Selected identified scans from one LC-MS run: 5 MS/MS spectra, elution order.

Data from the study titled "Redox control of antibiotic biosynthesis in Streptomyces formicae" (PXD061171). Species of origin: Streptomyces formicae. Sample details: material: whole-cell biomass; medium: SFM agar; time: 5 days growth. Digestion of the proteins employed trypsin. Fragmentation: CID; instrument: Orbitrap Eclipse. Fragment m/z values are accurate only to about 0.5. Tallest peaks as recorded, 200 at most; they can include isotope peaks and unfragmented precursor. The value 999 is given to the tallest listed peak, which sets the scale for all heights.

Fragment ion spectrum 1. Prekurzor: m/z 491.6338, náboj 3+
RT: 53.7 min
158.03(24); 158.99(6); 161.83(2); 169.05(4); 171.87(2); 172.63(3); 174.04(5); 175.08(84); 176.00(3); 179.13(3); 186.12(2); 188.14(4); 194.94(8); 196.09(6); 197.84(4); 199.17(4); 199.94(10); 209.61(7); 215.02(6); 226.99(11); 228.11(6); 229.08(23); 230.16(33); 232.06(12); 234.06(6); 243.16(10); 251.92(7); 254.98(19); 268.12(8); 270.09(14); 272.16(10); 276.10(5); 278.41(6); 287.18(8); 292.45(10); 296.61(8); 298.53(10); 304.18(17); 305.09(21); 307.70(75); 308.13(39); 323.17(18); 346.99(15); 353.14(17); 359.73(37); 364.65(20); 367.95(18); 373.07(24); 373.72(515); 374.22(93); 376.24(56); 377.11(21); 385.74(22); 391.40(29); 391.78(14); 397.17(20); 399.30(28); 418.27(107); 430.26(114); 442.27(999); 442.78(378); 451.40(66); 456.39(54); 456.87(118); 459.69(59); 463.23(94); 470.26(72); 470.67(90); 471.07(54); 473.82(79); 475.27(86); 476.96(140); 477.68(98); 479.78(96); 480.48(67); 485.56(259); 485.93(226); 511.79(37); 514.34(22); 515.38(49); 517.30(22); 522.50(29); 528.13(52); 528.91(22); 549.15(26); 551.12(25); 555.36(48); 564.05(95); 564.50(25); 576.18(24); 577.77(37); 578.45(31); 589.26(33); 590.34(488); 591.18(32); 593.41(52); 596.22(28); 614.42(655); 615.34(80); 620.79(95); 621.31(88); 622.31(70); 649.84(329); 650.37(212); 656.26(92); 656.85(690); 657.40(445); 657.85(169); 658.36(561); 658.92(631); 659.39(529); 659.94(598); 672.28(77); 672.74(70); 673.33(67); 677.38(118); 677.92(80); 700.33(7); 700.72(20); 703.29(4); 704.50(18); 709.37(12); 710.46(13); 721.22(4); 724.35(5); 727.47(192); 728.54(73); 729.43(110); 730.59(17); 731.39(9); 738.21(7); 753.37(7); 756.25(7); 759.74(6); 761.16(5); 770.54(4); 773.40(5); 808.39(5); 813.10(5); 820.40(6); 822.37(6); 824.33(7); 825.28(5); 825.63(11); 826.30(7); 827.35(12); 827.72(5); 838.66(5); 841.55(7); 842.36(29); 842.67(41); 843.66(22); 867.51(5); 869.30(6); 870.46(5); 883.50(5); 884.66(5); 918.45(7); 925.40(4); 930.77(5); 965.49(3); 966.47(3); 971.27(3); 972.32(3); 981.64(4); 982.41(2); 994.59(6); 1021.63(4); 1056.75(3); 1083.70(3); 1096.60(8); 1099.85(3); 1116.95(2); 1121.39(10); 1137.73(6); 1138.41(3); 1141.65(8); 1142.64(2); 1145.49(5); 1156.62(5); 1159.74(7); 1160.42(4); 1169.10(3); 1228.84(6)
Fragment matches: 175.08 y1+ +R; 418.27 y4+ +ATA; 517.30 y5+ +V; 307.70 y6++ +P; 727.47 y7+ +L; 442.27 y8++ +R; 376.24 b1+ +[+304.2071]-A; 475.27 b2+ +V; 590.34 b3+ +D; 373.72 b4++ +R; 430.26 b5++ +L; 564.05 b8++ +PVA; 649.84 b10++ +TA; 729.43 b4-NH3+; 614.42 y6+ or b9++; 485.93 parent-H2O+++; 377.11 b1+ isotope; 591.18 b3+ isotope; 730.59 b4-NH3+ isotope
Putative peptide: [+304.2071]-AVDRLPVATAR
Conf.: 99%
Order not shown by the fragments: T9-A10

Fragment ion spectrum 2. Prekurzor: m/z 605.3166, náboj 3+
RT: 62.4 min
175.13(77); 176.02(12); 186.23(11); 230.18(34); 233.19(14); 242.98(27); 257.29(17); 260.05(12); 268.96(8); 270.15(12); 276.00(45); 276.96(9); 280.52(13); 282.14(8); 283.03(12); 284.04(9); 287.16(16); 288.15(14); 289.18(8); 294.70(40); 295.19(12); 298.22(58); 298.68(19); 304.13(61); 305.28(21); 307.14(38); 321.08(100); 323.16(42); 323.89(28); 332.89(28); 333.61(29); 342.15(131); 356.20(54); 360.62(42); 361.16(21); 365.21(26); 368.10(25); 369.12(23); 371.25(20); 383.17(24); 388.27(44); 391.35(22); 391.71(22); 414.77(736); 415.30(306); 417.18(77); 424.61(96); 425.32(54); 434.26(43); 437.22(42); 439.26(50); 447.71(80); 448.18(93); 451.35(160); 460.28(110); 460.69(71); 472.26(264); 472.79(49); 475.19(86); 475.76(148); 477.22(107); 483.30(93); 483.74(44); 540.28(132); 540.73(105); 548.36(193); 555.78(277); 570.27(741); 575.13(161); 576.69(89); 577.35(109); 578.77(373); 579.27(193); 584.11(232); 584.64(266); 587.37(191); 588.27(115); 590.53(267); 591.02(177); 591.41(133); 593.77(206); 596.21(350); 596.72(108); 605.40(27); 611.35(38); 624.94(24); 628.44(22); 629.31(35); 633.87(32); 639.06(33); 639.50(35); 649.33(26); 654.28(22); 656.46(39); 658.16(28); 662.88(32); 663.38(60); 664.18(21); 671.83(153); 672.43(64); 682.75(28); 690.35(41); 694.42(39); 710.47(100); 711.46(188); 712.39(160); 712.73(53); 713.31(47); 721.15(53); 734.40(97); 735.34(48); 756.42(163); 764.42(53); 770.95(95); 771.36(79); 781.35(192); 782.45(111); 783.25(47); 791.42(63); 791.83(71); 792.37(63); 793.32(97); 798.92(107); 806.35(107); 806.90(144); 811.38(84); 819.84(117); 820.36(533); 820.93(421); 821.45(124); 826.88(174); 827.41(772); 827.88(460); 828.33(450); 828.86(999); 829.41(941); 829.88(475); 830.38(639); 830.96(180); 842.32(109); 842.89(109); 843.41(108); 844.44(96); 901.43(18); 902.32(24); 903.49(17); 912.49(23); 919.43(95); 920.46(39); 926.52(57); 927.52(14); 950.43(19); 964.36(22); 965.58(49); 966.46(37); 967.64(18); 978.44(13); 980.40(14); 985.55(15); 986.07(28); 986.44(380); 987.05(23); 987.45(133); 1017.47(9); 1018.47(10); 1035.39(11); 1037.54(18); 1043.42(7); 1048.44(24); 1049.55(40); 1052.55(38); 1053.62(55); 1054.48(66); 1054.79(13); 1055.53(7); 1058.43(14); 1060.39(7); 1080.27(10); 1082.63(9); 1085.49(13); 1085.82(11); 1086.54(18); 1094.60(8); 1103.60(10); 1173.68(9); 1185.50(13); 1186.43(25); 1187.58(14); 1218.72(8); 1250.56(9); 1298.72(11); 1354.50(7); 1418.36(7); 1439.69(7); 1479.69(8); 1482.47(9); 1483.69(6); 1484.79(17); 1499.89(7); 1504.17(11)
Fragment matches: 175.13 y1+ +R; 472.26 y4+ +PTV; 628.44 y5+ +R; 365.21 y6++ +T; 414.77 y7++ +V; 633.87 y10++ +YC[+57.0215]D; 548.36 b2+ +[+304.2071]-GW; 986.44 b5+ +YC[+57.0215]D; 593.77 b7++ +VT; 671.83 b8++ +R; 770.95 b10++ +PT; 820.36 b11++ +V; 611.35 y5-NH3+; 811.38 b11-H2O++ or y7-NH3+
Putative peptide: [+304.2071]-GWYC[+57.0215]DVTRPTVR
Conf.: 90%
Order not shown by the fragments: G1-W2, Y3-D5, P9-T10

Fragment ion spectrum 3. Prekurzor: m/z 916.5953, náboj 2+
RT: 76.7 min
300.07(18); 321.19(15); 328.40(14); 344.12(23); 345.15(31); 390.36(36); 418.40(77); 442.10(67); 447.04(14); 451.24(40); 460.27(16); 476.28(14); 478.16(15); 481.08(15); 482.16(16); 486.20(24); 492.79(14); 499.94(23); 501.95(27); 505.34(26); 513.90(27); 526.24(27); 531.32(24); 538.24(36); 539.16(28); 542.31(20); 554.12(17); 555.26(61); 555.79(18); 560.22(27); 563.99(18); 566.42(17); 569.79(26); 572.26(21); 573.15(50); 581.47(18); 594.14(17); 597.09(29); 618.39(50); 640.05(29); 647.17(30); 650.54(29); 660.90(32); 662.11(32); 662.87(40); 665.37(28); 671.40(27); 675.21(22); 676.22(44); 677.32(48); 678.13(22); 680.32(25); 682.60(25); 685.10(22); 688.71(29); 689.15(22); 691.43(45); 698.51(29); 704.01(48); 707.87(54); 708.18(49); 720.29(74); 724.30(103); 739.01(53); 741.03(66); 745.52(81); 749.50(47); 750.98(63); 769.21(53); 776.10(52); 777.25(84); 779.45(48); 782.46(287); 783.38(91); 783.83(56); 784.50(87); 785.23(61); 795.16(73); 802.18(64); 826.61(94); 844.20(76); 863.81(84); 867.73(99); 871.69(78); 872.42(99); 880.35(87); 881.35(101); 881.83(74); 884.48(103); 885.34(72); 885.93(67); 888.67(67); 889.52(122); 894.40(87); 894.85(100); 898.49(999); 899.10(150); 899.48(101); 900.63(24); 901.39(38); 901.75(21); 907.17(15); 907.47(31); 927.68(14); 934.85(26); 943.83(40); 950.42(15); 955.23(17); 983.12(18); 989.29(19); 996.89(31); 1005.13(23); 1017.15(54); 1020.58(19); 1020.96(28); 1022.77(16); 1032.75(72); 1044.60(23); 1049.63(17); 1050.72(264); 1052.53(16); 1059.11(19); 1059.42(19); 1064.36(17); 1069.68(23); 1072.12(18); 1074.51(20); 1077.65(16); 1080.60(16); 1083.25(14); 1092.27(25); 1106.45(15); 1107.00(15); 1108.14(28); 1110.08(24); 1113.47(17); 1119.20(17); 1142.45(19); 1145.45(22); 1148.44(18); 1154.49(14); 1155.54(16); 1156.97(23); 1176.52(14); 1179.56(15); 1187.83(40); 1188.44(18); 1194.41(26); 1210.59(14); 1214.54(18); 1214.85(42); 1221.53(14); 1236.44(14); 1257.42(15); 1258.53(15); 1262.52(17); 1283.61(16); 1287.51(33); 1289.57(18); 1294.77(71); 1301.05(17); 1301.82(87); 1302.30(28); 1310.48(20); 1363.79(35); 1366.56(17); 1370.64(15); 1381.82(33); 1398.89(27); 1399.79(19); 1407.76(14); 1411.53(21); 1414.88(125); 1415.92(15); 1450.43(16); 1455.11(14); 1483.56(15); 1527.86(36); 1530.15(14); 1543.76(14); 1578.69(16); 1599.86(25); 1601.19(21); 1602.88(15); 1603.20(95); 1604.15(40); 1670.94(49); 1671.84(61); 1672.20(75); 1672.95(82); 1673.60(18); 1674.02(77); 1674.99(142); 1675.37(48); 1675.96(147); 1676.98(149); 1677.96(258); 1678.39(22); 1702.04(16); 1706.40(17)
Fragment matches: 451.24 y1+ +K[+304.2071]; 538.24 y2+ +S; 782.46 y4+ +PF; 1214.85 y5+ +K[+304.2071]; 1301.82 y6+ +S; 1414.88 y7+ +L; 418.40 b1+ +[+304.2071]-L; 531.32 b2+ +L; 618.39 b3+ +S; 1050.72 b4+ +K[+304.2071]; 1294.77 b6+ +PF; 1381.82 b7+ +S; 1032.75 b4-H2O+; 1363.79 b7-H2O+; 390.36 a1+; 783.38 y4+ isotope; 1415.92 y7+ isotope
Putative peptide: [+304.2071]-LLSK[+304.2071]PFSK[+304.2071]
Conf.: 90%
Order not shown by the fragments: P5-F6

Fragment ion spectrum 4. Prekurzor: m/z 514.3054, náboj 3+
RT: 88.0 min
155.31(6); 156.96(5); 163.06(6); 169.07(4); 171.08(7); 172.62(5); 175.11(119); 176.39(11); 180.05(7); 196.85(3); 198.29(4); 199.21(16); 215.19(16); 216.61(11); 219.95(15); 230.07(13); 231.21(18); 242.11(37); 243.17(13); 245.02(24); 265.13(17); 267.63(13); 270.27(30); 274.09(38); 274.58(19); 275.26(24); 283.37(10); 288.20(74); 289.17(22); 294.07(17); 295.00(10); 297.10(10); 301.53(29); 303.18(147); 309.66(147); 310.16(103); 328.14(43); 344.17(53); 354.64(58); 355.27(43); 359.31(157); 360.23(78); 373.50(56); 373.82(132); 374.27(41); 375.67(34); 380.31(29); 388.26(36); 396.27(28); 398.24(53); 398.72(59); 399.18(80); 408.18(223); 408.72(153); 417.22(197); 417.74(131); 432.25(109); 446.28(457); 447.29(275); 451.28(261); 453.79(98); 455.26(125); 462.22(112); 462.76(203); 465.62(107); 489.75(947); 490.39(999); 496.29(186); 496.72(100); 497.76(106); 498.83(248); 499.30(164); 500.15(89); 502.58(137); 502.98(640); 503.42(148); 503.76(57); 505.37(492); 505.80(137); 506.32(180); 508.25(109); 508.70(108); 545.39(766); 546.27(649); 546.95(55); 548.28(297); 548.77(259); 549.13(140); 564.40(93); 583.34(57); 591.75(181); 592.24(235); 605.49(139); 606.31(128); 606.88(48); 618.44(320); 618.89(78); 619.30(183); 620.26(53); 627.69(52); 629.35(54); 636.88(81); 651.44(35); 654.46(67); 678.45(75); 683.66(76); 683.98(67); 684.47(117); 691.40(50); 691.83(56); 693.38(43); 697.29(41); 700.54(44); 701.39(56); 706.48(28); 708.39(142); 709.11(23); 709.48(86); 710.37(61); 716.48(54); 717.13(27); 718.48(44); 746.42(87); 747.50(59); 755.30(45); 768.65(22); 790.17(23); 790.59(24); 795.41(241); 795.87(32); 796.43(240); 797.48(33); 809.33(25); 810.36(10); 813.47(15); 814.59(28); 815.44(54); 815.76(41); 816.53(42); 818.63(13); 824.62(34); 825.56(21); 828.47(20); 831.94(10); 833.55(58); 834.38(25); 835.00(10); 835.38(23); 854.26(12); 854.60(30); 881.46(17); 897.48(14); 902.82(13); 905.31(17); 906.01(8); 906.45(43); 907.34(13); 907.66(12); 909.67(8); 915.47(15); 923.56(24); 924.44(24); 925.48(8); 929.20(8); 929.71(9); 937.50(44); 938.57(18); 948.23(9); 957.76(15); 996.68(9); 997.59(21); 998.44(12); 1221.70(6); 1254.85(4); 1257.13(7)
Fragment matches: 175.11 y1+ +R; 288.20 y2+ +L; 359.31 y3+ +A; 446.28 y4+ +S; 545.39 y5+ +V; 708.39 y6+ +Y; 795.41 y7+ +S; 398.24 y7++; 923.56 y8+ +Q; 462.22 y8++; 505.37 b2+ +[+304.2071]-SL; 618.44 b3+ +I; 746.42 b4+ +Q; 833.55 b5+ +S; 417.22 b5++; 498.83 b6++ +Y; 548.28 b7++ +V; 591.75 b8++ +S; 489.75 b6-H2O++; 508.70 parent-H2O+++; 834.38 b5+ isotope
Putative peptide: [+304.2071]-SLIQSYVSALR
Conf.: 99%
Order not shown by the fragments: S1-L2

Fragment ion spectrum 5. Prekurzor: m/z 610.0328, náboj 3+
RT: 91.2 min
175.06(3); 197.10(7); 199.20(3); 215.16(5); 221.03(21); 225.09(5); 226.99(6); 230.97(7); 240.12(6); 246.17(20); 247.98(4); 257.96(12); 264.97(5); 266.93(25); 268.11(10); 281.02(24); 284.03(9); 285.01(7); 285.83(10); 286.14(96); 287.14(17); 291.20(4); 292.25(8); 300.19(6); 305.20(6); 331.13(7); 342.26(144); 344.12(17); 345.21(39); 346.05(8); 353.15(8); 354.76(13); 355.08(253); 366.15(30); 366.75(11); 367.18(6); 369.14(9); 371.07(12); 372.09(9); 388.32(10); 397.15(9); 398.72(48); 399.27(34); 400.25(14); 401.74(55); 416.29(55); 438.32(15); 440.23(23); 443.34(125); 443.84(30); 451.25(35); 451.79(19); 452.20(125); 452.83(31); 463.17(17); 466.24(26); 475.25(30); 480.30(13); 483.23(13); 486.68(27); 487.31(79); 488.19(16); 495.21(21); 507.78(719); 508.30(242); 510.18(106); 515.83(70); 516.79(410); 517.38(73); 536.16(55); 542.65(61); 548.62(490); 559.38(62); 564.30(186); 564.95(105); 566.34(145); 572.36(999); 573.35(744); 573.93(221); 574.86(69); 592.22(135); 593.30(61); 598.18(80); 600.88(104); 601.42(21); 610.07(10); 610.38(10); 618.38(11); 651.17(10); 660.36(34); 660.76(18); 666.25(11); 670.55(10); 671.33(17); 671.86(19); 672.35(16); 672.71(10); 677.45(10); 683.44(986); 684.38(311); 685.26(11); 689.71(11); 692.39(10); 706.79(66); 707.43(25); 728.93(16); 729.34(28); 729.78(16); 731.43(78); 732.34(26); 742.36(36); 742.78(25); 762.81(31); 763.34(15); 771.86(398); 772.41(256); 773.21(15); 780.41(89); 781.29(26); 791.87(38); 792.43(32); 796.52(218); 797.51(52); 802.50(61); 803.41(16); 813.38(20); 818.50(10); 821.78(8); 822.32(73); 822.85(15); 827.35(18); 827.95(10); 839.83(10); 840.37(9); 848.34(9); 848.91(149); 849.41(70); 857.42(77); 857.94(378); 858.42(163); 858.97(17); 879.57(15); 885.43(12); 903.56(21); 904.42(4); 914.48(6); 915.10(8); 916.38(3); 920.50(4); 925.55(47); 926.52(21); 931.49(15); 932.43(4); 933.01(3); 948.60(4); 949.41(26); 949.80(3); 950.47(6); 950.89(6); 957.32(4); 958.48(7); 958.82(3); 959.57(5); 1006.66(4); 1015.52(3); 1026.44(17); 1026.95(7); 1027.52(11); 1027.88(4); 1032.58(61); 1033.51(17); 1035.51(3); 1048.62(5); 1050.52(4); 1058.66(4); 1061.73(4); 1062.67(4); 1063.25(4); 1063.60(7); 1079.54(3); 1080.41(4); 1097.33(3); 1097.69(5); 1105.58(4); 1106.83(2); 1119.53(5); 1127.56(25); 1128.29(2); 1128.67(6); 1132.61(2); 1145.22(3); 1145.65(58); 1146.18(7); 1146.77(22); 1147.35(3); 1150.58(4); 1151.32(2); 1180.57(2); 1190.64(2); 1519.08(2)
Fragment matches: 345.21 y3+ +VAR; 416.29 y4+ +A; 487.31 y5+ +A; 683.44 y7+ +PV; 342.26 y7++; 796.52 y8+ +L; 398.72 y8++; 925.55 y9+ +E; 660.36 b3+ +[+304.2071]-ELL; 731.43 b4+ +A; 802.50 b5+ +A; 903.56 b6+ +T; 452.20 b6++; 1032.58 b7+ +E; 516.79 b7++; 1145.65 b8+ +L; 507.78 b7-H2O++; 564.30 b8-H2O++; 488.19 y5+ isotope; 684.38 y7+ isotope; 732.34 b4+ isotope; 797.51 y8+ isotope; 803.41 b5+ isotope; 904.42 b6+ isotope; 926.52 y9+ isotope; 1033.51 b7+ isotope
Putative peptide: [+304.2071]-ELLAATELPVAAVAR
Conf.: 90%
Order not shown by the fragments: E1-L3, P9-V10, V13-R15